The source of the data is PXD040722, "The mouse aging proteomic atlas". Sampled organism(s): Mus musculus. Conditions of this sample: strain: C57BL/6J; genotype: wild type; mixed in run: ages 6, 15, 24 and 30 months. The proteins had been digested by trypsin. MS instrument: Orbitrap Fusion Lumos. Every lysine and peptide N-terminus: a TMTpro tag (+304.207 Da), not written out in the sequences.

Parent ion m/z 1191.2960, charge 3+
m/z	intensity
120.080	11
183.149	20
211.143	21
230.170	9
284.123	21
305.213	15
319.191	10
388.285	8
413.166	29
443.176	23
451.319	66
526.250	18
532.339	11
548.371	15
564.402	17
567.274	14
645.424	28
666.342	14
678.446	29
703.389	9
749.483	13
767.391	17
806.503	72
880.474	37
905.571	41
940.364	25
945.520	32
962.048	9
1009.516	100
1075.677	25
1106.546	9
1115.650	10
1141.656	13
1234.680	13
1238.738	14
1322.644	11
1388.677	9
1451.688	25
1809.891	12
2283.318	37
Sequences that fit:
1. M[Oxidation]DVTIEPSEEPLFPADELYGIVGANLK - 0.99
Molecular formula: C149[13C]14H257N31[15N]4O51S | Error: -0.1 ppm | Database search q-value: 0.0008 | Protein: Methylcrotonoyl-CoA carboxylase beta chain, mitochondrial (Mccc2, Q3ULD5) | Taxon: Mus musculus | Order taken from the database: M1-D2, P7-E9, P11-L18, G20-I21
Peak assignments: 120.08: imm F, 183.15: int. PL-CO, 211.14: int. PL, 284.12: int. PAD, 305.21: tag ion, 413.17: int. PADE, 443.18: int. EPSE, 451.32: y1, 526.25: int. PADEL, 564.40: y2, 567.27: b2, 666.34: b3, 678.45: y3, 703.39: b4-CH4SO, 749.48: y4, 767.39: b4, 806.50: y5, 880.47: b5, 905.57: y6, 945.52: b6-CH4SO, 1009.52: b6, 1075.68: y8, 1238.74: y9, 1322.64: b9, 1451.69: b10